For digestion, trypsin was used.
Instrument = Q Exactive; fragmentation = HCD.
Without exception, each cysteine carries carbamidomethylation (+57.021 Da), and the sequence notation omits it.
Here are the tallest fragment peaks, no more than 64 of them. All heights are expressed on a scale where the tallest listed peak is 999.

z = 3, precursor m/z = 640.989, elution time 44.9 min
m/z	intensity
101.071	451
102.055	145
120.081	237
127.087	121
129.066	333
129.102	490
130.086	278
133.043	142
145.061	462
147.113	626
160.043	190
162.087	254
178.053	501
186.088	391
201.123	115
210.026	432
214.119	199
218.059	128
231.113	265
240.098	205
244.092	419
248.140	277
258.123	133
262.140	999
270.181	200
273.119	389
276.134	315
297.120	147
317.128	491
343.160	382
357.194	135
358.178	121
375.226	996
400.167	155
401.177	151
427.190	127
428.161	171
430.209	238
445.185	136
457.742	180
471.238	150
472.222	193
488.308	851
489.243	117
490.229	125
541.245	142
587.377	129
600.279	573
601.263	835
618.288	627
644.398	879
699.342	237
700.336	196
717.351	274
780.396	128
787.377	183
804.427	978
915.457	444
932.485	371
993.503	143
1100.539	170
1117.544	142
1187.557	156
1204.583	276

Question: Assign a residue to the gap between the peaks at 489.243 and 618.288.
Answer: A difference of 129.045 is observed; it matches glutamate (E), residue mass 129.043.

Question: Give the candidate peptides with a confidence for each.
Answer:
1. QFVNEVSGQQCGVILDK	99%

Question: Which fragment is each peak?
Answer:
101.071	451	a1
102.055	145	immonium E
120.081	237	immonium F
127.087	121	?
129.066	333	?
129.102	490	y1-18
130.086	278	y1-17
133.043	142	immonium C(cam)
145.061	462	internal SG
147.113	626	y1
160.043	190	?
162.087	254	?
178.053	501	?
186.088	391	internal GQ
201.123	115	?
210.026	432	?
214.119	199	internal VN
218.059	128	internal CG
231.113	265	?
240.098	205	?
244.092	419	internal NE
248.140	277	a2
258.123	133	b2-18
262.140	999	y2
270.181	200	internal GVI
273.119	389	internal SGQ
276.134	315	b2
297.120	147	?
317.128	491	internal CGV
343.160	382	internal VNE
357.194	135	b3-18
358.178	121	b3-17
375.226	996	y3
400.167	155	?
401.177	151	internal SGQQ
427.190	127	?
428.161	171	?
430.209	238	internal CGVI
445.185	136	internal QCGV
457.742	180	y8-18^2
471.238	150	b4-18
472.222	193	b4-17
488.308	851	y4
489.243	117	b4
490.229	125	internal FVNE
541.245	142	?
587.377	129	y5
600.279	573	b5-18
601.263	835	b5-17
618.288	627	b5
644.398	879	y6
699.342	237	b6-18
700.336	196	b6-17
717.351	274	b6
780.396	128	?
787.377	183	?
804.427	978	y7
915.457	444	y8-17
932.485	371	y8
993.503	143	?
1100.539	170	y10-17
1117.544	142	?
1187.557	156	?
1204.583	276	?

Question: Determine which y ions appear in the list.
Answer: y1, y2, y3, y4, y5, y6, y7 and y8.

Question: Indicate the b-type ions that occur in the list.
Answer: b2, b4, b5 and b6.

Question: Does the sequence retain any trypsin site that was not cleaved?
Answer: Missed cleavages: none.

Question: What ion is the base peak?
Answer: Identity of m/z 262.140: y2 - the last 2 residues (DK), charge 1+.